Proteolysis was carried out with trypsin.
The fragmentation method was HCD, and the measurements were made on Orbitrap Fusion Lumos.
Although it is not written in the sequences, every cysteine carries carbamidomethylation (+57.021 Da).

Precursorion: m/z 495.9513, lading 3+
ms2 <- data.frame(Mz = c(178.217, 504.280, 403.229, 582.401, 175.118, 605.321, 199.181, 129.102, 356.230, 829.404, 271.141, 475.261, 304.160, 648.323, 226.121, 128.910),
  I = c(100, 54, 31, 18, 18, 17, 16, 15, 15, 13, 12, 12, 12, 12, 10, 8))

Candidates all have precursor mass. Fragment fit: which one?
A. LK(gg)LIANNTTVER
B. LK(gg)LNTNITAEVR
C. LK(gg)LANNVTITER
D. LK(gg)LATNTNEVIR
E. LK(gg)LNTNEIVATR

Option A: LK(gg)LIANNTTVER. b and y ions matched: 7 for A, 3 for B, 3 for C, 2 for D and 2 for E.

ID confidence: confident
Interpreted peaks: 175.118 y1 | 304.160 y2 | 356.230 b2 | 403.229 y3 | 504.280 y4 | 582.401 b4 | 605.321 y5